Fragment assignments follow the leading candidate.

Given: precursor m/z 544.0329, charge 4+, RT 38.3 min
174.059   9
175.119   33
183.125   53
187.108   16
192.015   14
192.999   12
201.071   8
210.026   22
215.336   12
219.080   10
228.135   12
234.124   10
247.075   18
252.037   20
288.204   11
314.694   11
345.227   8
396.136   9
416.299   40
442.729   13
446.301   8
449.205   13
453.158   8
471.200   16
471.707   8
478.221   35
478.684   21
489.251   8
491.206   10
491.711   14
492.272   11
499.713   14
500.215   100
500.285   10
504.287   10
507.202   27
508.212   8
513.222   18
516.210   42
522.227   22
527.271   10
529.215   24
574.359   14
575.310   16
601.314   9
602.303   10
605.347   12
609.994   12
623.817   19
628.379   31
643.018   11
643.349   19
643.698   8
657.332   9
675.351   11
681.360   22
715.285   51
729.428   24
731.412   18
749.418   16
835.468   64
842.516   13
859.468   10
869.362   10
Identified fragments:
| m/z | ion |
|---|---|
| 416.299 | y3+ +LRK |
| 628.379 | y5+ +PD |
| 314.694 | y5++ |
| 729.428 | y6+ +T |
| 842.516 | y7+ +I |
| 749.418 | y13++ |
| 609.994 | y16+++ +SDK |
| 643.018 | y17+++ +V |
| 681.360 | y18+++ +D |
| 247.075 | b2+ +MD |
| 219.080 | a2+ |
| 643.349 | y17+++ M+1 |
Candidate: MDVSDKGGEKFHITPDLRK - 0.90
PTMs: none | Molecular formula: C94H153N27O30S | Calculated monoisotopic mass: 2172.0997 Da | Matched intensity: 19% | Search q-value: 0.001 | Protein: Pru domain-containing protein (Esi_0214_0017, D7FRG2) | Organism: Ectocarpus siliculosus | Observed mass: 2172.102 Da | Order not shown by the fragments: S4-K6, G7-H12, P15-D16, L17-K19

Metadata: Sample: Ectocarpus siliculosus. Recorded for this sample: strain: Ec32; material: histones from isolated nuclei; extract: acid-extracted histones, SDS-PAGE gel band, protease digest. The peptides come from proteins digested with trypsin. Data were collected with HCD fragmentation on Q Exactive HF-X.